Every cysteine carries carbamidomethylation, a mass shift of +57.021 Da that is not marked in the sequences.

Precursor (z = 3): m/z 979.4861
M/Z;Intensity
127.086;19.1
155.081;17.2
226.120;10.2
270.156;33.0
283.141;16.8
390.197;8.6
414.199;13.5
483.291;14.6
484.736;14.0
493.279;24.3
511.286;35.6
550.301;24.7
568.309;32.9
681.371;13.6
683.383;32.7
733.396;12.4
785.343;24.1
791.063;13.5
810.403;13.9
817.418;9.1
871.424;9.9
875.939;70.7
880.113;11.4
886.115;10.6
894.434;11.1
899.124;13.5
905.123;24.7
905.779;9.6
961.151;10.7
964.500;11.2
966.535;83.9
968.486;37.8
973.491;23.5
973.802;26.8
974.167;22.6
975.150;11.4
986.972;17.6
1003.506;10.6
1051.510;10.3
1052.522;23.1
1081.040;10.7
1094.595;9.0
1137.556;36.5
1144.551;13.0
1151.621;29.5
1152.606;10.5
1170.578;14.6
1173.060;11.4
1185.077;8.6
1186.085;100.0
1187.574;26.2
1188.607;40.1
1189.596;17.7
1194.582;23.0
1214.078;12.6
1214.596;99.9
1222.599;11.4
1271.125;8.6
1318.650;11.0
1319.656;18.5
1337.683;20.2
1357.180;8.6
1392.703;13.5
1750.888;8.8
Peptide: GPAGP(+15.99)IGPP(+15.99)GPAGQP(+15.99)GDKGEGGAP(+15.99)GLP(+15.99)GIAGPR (prob. 0.25); GPAGPIGP(+15.99)P(+15.99)GPAGQP(+15.99)GDKGEGGAP(+15.99)GLP(+15.99)GIAGPR (prob. 0.10); something unlisted (prob. 0.65)
These differ only in where the modification sits.
Observed mass: 2935.436 Da
Ions assigned, assuming the first: 127.086 = a2, 155.081 = b2, 226.120 = b3, 283.141 = b4, 414.199 = int(P(+15.99)GDK), 683.383 = y7, 733.396 = y16^2, 810.403 = y18-H2O^2, 875.939 = y19^2, 966.535 = y10, 968.486 = y21^2, 973.491 = prec-H2O^3, 973.802 = prec-NH3^3, 1052.522 = y23^2, 1081.040 = y24^2, 1094.595 = y12, 1137.556 = y25^2, 1151.621 = y13, 1186.085 = y26^2, 1214.596 = y27^2, 1271.125 = y28^2, 1318.650 = y29-H2O^2, 1319.656 = y15-H2O, 1337.683 = y15, 1750.888 = y19

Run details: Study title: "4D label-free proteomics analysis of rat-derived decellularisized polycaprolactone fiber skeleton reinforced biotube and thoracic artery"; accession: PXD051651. Sample species: Rattus norvegicus. Experimental condition: material: decellularized polycaprolactone fiber reinforced biotube. The digesting enzyme was trypsin. The mass spectrometer used was Orbitrap Fusion, with HCD as the fragmentation method.